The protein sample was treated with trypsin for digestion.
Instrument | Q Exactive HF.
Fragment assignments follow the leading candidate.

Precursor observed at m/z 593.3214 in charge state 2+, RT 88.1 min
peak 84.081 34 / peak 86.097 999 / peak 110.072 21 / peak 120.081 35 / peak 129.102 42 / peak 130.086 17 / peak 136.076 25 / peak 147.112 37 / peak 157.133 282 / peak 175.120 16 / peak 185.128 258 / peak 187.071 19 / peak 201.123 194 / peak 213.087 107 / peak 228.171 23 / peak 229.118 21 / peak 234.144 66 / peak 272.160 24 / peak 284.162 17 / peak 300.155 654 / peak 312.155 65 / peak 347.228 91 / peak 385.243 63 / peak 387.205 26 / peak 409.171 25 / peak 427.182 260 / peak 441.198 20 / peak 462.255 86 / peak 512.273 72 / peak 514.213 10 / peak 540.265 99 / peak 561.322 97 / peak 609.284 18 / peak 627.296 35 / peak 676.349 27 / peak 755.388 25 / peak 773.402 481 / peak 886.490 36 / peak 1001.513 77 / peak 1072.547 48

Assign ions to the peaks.
y1 (147.112); y2 (234.144); y3 (347.228); y4 (462.255); y5 (561.322); y6 (676.349); y7 (773.402); y7++ (387.205); y8 (886.490); y9 (1001.513); y10 (1072.547); b2 (185.128); b3 (300.155); y1-H2O (129.102); y1-NH3 (130.086); y7-H2O (755.388); a2 (157.133); a3 (272.160); int AD (187.071); int LS (201.123); int PD (213.087); int DI (229.118); int PDV (312.155); int PDVD (427.182); int DIPD (441.198); int PDVDL (540.265); int PDVDLS (627.296); Imm-K-NH3 (84.081); Imm-L/I (86.097)

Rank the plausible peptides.
IADIPDVDLSK (0.99)

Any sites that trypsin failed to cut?
No.